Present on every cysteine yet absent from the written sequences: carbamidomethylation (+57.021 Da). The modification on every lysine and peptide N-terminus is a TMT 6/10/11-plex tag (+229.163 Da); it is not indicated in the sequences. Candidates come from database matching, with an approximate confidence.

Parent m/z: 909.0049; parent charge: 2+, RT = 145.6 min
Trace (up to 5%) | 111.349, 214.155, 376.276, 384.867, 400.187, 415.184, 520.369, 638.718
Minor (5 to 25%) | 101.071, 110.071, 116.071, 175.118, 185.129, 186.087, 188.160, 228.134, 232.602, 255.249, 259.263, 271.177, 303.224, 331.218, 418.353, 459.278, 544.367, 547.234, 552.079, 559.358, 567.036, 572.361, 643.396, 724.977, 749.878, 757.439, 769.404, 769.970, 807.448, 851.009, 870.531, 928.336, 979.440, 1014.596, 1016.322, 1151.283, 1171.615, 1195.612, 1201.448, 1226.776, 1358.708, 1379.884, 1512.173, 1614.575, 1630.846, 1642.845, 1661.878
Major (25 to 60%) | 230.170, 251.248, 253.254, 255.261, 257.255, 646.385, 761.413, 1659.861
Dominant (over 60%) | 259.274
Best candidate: TQLANLADDIGTSIR
Certainty: very high
Other contenders: none found
Mods: only the fixed ones
Elemental formula: C74[13C]4H134N21[15N]O27
Calculated monoisotopic mass: 1815.9893 Da
Matched intensity: 29%
Bonds covered: 9 of 14
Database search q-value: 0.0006
Protein match: Integrin beta (MGAL_10B063818, A0A8B6D8N2)
Residues: 335-349
Taxon: Mytilus galloprovincialis
Peaks accounted for: 101.071 [imm. Q], 175.118 [y1], 230.170 [tag ion], 271.177 [y2-NH3], 303.224 [a1], 331.218 [b1], 415.184 [int. LADD], 459.278 [b2], 544.367 [a3], 572.361 [b3], 643.396 [b4], 646.385 [y6], 757.439 [b5], 761.413 [y7], 870.531 [b6], 1171.615 [b9], 1358.708 [y13]

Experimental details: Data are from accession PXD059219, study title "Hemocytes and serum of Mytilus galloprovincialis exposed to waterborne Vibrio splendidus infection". This one is from Mytilus galloprovincialis. Hemolymph pools centrifuged into hemocytes and serum; urea/thiourea/CHAPS lysis, acetone precipitation, TCEP/IAA, trypsin digestion; TMT-10plex labelling (5 control, 5 infected), high-pH reversed-phase fractionation into 8 fractions; nanoLC-MS/MS on LTQ-Orbitrap Elite. The sample: run type: fraction series; material: hemocytes; tmt mix: 5 control and 5 Vibrio splendidus infected pools; fraction: high pH fraction 5. Peptides were produced with trypsin as the protease. Mass spectrometer used: LTQ Orbitrap Elite.